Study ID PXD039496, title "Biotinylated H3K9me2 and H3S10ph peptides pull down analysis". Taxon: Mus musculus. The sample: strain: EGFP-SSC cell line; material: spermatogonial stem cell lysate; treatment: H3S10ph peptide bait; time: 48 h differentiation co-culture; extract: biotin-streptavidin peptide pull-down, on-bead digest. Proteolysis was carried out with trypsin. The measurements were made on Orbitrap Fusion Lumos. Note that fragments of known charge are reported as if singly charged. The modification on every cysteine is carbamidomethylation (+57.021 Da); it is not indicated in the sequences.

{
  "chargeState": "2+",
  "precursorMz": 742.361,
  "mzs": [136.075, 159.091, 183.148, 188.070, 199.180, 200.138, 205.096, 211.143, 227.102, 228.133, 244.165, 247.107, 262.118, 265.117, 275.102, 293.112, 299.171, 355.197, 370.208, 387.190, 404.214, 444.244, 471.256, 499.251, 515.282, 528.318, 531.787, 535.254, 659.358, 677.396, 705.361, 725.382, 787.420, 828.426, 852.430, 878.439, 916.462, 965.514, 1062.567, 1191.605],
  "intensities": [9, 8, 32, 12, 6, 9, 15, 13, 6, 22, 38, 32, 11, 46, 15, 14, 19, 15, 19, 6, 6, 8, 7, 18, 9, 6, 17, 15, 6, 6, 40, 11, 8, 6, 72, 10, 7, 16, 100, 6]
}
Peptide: EYEPIFGLMQEK
Match probability: 0.99
Mods: none
Chemical formula: C68H102N14O21S
Calculated mass: 1482.7065 Da
Bond coverage: 7 of 11
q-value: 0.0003
Marked peaks:
- y3, 404.214
- y4, 535.254
- y6, 705.361
- y7, 852.430
- y8, 965.514
- y9, 1062.567
- y9++, 531.787
- y10, 1191.605
- b2, 293.112
- y3-NH3, 387.190
- b2-H2O, 275.102
- a2, 265.117
- PI-CO internal, 183.148
- FG internal, 205.096
- PI internal, 211.143
- EP internal, 227.102
- PIFGL internal, 528.318
- PIFGLM internal, 659.358
- imm Y, 136.075